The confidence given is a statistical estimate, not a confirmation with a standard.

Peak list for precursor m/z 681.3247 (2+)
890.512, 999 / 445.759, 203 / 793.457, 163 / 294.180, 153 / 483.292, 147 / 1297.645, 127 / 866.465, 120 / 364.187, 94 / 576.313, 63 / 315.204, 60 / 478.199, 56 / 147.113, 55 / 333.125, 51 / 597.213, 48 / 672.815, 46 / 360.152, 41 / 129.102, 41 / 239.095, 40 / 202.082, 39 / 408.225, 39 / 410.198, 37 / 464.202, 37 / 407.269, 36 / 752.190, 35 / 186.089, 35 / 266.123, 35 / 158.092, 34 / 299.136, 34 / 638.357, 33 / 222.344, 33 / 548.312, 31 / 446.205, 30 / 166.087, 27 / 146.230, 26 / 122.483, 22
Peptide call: NAM(+15.99)YHNAHLFK
Assignment confidence: high, 99%
Source protein: type I protein arginine methyltransferase (LOC113492473, A0A7E5VBR4)
Residues: 63-73
Protein's organism: Trichoplusia ni
Neutral mass: 1360.635 Da
Marked peaks: 147.11 [y1] | 294.18 [y2] | 407.27 [y3] | 866.47 [y7] | 186.09 [b2] | 333.13 [b3] | 478.20 [b8++] | 129.10 [y1-H2O] | 158.09 [a2] | 672.82 [precursor-NH3++]

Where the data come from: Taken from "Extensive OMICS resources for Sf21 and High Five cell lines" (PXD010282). Organisms in this study: Spodoptera frugiperda and Trichoplusia ni. Recorded for this sample: strain: High Five; material: cells; extract: tryptic peptides, high pH reversed-phase prefractionated; method: MaxQuant Andromeda peak list, HCD FTMS. The enzyme used for digestion was trypsin. Where isotope peaks gave a fragment's charge, it was converted to its singly charged m/z.